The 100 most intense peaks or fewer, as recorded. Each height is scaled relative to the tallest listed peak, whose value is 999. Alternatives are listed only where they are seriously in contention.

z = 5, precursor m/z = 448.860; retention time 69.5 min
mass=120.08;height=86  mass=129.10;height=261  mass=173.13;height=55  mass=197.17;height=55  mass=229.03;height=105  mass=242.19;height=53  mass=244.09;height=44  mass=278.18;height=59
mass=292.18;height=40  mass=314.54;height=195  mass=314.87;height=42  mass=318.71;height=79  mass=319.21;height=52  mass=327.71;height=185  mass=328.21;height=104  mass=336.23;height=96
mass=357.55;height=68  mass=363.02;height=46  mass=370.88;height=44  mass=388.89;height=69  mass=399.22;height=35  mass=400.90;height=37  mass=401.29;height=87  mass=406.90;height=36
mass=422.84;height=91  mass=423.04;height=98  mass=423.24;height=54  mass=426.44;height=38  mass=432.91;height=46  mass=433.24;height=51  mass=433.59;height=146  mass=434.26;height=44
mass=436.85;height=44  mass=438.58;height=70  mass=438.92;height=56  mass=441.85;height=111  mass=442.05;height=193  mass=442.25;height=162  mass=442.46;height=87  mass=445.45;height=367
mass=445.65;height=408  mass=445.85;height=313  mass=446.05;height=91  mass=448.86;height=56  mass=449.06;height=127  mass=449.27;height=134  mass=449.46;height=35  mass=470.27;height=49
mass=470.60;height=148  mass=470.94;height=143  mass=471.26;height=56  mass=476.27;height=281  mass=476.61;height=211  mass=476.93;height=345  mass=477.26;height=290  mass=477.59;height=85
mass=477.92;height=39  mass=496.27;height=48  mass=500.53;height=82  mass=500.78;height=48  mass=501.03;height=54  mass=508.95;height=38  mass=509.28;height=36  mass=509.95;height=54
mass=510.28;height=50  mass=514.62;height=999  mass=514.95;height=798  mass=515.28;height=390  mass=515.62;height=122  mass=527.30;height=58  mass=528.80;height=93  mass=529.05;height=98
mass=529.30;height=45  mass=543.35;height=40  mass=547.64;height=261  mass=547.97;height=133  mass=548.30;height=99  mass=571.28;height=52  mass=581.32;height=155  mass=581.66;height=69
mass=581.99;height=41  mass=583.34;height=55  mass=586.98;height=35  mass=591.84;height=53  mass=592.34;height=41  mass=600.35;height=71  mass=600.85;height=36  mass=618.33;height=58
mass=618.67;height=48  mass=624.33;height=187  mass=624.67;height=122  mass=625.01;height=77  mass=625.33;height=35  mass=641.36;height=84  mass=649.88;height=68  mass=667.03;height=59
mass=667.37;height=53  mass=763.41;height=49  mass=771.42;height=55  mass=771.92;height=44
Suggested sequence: KIKETVDQVEELRRDLRI, probability 99%
Chemical formula: C96H170N30O31
Cleavages seen: 11 of 17
Protein's organism: Homo sapiens
Order taken from the database: V9-E10, L12-D15, L16-I18
Fragment ions: 514.62 y_12 3+, 514.95 y_12 3+ isotope, 445.65 p-NH3 5+ isotope, 515.28 y_12 3+ 2nd isotope, 445.45 p-NH3 5+, 445.85 p-NH3 5+ 2nd isotope, 476.27 y_11 3+, 547.64 y_13 3+, 476.61 y_11 3+ isotope, 314.54 y_7 3+, 624.33 y_15 3+, 581.32 y_14 3+, 433.59 y_10 3+, 547.97 y_13 3+ isotope, 449.06 p 5+ isotope, 515.62 y_12 3+ 3rd isotope, 624.67 y_15 3+ isotope, 548.30 y_13 3+ 2nd isotope, 446.05 p-NH3 5+ 3rd isotope, 401.29 y_3, 641.36 y_10-NH3 2+, 625.01 y_15 3+ 2nd isotope, 581.66 y_14 3+ isotope, 357.55 y_8 3+, 649.88 y_10 2+, 667.03 y_16 3+, 448.86 p 5+, 771.42 y_12 2+, 583.34 b_5-NH3, 423.24 y_17 5+, 667.37 y_16 3+ isotope, 242.19 b_2, 591.84 y_9-NH3 2+, 771.92 y_12 2+ isotope, 314.87 y_7 3+ isotope, 581.99 y_14 3+ 2nd isotope, 592.34 y_9-NH3 2+ isotope, 292.18 b_5-NH3 2+, 399.22 b_7-NH3 2+

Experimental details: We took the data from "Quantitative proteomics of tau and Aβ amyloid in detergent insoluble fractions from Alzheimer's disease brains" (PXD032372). The sample was taken from Homo sapiens. Sample conditions: material: frontal cortex; clinical group: Alzheimer's disease. Proteins were digested with Lys-N. How were the spectra acquired? On Orbitrap Eclipse, using HCD.